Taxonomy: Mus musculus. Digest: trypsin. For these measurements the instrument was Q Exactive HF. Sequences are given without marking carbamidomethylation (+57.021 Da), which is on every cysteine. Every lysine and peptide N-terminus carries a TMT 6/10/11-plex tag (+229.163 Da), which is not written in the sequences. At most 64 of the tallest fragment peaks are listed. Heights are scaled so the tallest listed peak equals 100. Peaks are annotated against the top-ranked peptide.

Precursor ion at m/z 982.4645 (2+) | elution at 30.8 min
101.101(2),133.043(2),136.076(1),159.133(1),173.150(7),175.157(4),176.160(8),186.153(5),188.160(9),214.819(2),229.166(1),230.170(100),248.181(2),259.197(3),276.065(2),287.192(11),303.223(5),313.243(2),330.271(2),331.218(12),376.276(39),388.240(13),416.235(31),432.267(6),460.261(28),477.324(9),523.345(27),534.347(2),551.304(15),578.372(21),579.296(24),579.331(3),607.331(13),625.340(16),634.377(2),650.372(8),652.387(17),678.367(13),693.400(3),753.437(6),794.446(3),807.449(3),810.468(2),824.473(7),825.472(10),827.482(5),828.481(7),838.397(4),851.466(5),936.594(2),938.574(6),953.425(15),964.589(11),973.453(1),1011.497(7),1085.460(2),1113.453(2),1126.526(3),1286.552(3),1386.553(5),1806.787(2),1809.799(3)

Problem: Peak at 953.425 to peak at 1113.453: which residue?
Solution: The match is cysteine (C) with carbamidomethylation: gap 160.028, residue mass 160.031.

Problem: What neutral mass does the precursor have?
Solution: M = (m/z − 1.00728) × 2 = 1962.914 Da.

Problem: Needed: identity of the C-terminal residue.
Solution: Lysine (K).

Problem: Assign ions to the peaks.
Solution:
ion	m/z
y1 +K	376.28
y2 +T	477.32
y3 +T	578.37
y4 +D	693.40
y5 +T	794.45
y6 +G	851.47
y7 +C	1011.50
y8 +D	1126.53
y9 +C	1286.55
b1 +G	287.19
b2 +E	416.24
b3 +Y	579.30
b4 +V	678.37
b5 +C	838.40
b6 +D	953.43
b7 +C	1113.45
b10 +GTD	1386.55
a1	259.20
a2	388.24
a3	551.30
a4	650.37
a7	1085.46
precursor-H2O(2+)	973.45
immonium C(cam)	133.04
immonium Y	136.08
whole tag	230.17

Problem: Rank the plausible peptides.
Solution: GEYVCDCGTDTTK
Probability correct: 0.99